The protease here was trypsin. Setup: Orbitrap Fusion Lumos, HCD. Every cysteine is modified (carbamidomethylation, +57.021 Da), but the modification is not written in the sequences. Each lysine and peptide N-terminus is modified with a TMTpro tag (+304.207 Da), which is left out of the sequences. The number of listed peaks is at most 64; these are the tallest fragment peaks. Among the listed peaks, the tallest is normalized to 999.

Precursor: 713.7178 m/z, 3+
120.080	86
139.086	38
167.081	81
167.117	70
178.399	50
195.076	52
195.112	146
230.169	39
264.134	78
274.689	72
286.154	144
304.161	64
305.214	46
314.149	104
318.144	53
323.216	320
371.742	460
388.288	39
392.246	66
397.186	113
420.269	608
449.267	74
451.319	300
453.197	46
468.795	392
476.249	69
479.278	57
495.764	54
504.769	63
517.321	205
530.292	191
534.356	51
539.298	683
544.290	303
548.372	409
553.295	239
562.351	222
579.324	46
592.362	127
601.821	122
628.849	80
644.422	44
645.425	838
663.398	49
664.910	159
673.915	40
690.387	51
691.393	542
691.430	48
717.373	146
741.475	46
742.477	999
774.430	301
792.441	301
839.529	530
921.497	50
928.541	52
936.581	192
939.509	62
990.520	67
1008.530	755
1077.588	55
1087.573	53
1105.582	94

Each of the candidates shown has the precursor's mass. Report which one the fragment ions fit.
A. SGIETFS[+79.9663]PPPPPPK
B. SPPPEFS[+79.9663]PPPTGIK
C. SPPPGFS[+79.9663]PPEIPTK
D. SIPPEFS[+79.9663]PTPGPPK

Option A. How many b and y ions match? 18 for A, 2 for B, 2 for C and 6 for D.

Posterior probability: 99%
Ion assignments: {"451.319": "y1", "548.372": "y2", "274.689": "y2^2", "645.425": "y3", "323.216": "y3^2", "742.477": "y4", "371.742": "y4^2", "839.529": "y5", "420.269": "y5^2", "936.581": "y6", "468.795": "y6^2", "517.321": "y7^2", "392.246": "b1", "449.267": "b2", "562.351": "b3", "691.393": "b4", "792.441": "b5", "939.509": "b6", "774.430": "b5-H2O", "921.497": "b6-H2O", "1008.530": "b7-H3PO4", "1105.582": "b8-H3PO4", "534.356": "a3", "663.398": "a4", "167.117": "internal-PP-CO", "195.112": "internal-PP", "120.080": "imm(F)", "305.214": "tag ion"}